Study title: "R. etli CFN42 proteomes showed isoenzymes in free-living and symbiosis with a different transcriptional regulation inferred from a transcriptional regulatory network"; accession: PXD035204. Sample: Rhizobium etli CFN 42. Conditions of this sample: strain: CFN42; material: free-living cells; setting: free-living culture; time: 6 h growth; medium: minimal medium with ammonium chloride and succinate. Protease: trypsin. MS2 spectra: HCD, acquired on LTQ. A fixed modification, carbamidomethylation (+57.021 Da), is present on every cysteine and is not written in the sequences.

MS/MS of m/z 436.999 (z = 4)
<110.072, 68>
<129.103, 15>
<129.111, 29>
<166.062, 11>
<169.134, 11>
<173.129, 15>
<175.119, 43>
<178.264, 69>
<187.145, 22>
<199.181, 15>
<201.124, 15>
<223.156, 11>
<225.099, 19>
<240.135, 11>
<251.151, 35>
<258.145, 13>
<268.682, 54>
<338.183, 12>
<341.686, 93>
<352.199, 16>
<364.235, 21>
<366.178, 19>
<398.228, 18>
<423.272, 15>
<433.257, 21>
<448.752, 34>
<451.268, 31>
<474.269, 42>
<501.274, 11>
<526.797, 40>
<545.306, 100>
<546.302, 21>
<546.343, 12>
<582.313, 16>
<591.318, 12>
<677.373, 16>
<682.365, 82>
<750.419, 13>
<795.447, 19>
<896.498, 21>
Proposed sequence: LIHSIEGVTLHAAVER
Estimated confidence: 0.99
Modifications: none
Elemental formula: C77H129N23O23
Calculated mass: 1743.9632 Da
Intensity explained: 76%
Bonds covered: 11 of 15
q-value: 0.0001
Source protein: 4-hydroxy-tetrahydrodipicolinate reductase (dapB, Q2KDU1)
Taxon: Rhizobium etli
Measured neutral mass: 1743.967 Da
Order not fixed by the main ion series: L1-H3, A13-E15
Explained peaks: {"175.12": "y1", "474.27": "y4", "545.31": "y5", "682.37": "y6", "341.69": "y6++", "795.45": "y7", "398.23": "y7++", "896.50": "y8", "448.75": "y8++", "526.80": "y10++", "591.32": "y11++", "364.24": "b3", "451.27": "b4", "750.42": "b7", "582.31": "y11-H2O++", "433.26": "b4-H2O", "546.34": "b5-H2O", "199.18": "a2", "423.27": "a4", "173.13": "int(SI-CO)", "201.12": "int(SI)", "223.16": "int(IH-CO)", "225.10": "int(HS)", "240.14": "int(GVT-H2O)", "251.15": "int(IH)", "258.15": "int(GVT)", "338.18": "int(IHS)", "352.20": "int(TLH)", "110.07": "Imm-H"}